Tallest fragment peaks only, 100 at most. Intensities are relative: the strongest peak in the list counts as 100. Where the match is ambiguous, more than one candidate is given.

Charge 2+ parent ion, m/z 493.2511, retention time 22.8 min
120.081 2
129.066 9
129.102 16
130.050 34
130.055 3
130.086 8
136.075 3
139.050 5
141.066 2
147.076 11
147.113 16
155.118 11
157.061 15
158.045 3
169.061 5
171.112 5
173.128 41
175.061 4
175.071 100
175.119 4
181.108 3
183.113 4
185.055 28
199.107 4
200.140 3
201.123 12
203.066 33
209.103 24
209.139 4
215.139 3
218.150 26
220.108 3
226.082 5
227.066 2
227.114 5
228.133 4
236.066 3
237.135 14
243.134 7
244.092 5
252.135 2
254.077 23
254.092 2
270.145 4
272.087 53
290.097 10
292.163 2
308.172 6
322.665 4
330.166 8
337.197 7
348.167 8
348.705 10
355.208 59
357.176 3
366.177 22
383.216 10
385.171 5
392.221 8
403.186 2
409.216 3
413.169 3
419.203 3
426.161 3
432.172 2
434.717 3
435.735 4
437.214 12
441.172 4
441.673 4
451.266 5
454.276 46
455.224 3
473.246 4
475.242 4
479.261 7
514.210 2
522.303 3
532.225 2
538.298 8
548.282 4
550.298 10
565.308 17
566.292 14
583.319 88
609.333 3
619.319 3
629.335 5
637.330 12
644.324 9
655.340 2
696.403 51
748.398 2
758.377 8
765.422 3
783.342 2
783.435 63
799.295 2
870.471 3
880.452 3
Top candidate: DSSLEVHAK
How sure: 0.99
Monoisotopic mass: 984.4876 Da | Precursor mass error: +0.0 ppm | Bonds covered: 8 of 8
Assignments: 129.102 is y1-H2O; 130.086 is y1-NH3; 147.113 is y1; 175.071 is a2; 181.108 is int. HA-CO; 185.055 is b2-H2O; 200.140 is y2-H2O; 201.123 is y2-NH3; 203.066 is b2; 209.103 is int. HA; 209.139 is int. VH-CO; 215.139 is int. LE-CO; 218.150 is y2; 237.135 is int. VH; 243.134 is int. LE; 272.087 is b3-H2O; 290.097 is b3; 292.163 is y5(2+); 308.172 is int. VHA; 330.166 is int. SLE; 337.197 is y3-H2O; 348.167 is int. EVH-H2O; 348.705 is y6(2+); 355.208 is y3; 366.177 is int. EVH; 383.216 is y7-H2O(2+); 385.171 is b4-H2O; 392.221 is y7(2+); 403.186 is b4; 435.735 is y8(2+); 437.214 is int. EVHA; 454.276 is y4; 479.261 is int. LEVH; 514.210 is b5-H2O; 532.225 is b5; 565.308 is y5-H2O; 566.292 is y5-NH3; 583.319 is y5; 696.403 is y6; 765.422 is y7-H2O; 783.435 is y7; 870.471 is y8

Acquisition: This sample is of Marchantia polymorpha origin. Digest: trypsin. Measured on Orbitrap Exploris 480 (HCD).